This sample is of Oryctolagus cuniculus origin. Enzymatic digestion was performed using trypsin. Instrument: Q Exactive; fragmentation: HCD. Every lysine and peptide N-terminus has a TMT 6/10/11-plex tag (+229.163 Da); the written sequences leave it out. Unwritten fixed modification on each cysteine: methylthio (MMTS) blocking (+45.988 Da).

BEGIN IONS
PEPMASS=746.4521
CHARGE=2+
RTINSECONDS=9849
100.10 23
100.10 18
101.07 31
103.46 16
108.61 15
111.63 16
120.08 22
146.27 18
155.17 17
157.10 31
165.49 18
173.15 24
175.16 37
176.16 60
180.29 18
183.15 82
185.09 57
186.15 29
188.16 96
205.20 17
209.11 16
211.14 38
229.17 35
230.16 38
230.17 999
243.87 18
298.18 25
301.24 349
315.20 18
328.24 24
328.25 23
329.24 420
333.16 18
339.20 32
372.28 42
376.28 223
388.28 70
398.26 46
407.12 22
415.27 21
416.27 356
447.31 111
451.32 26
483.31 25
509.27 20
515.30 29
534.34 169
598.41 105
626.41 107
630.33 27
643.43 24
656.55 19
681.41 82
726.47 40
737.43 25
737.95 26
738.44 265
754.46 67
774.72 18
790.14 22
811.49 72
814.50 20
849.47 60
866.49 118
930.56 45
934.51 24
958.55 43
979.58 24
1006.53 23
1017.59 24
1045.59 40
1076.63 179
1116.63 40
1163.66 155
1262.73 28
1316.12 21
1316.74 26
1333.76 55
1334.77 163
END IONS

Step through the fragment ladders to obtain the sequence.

The 2+ precursor ion, m/z 746.4521, has neutral mass 1490.890 Da.

We read the y series from the C-terminus, starting from water plus a proton (19.018):
y1 376.28: +357.26 = K(+229.16)
y2 447.31: +71.03 = A
y3 534.34: +87.03 = S
y4 681.41: +147.07 = F
y5 738.44: +57.03 = G
y6 866.49: +128.05 = Q
y7 979.58: +113.09 = L/I
y8 1076.63: +97.05 = P
y9 1163.66: +87.03 = S
From: last y ion; to: whole peptide (MH+); difference: 328.24 = V with the terminal +229.16

With a proton (1.007) as the starting point, the b ladder from the N-terminus reads:
b1 329.24: +328.23 = V with the terminal +229.16
b2 416.27: +87.03 = S
b4 626.41: +210.14 = a gap that could be L/I + P
b5 754.46: +128.05 = Q
b6 811.49: +57.03 = G
b7 958.55: +147.06 = F
b8 1045.59: +87.04 = S
b9 1116.63: +71.04 = A
Delta (MH+ - H2O - last b): 357.26 = K(+229.16)

Record: peptide VSPIQGFSAK, matched; mass 1490.886 Da, calculated. Telling L from I takes more than these masses.

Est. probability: 99%
Annotated peaks:
- tag ion, 230.17
- b1, 329.24
- b2, 416.27
- a1, 301.24
- y5, 738.44
- y1, 376.28
- y8, 1076.63
- y3, 534.34
- y9, 1163.66
- y6, 866.49
- y2, 447.31
- b4, 626.41
- a4, 598.41
- int PI-CO, 183.15
- y4, 681.41
- b6, 811.49
- a2, 388.28
- b5, 754.46
- y6-NH3, 849.47
- int SP, 185.09
- b2-H2O, 398.26
- a7, 930.56
- b7, 958.55
- b8, 1045.59
- a5, 726.47
- b9, 1116.63
- int PI, 211.14
- int PIQ, 339.20
- immonium Q, 101.07
- int SP-CO, 157.10
- int PIQGFS, 630.33
- int SPI, 298.18
- y7, 979.58
- a8, 1017.59
- immonium F, 120.08
- int QGF, 333.16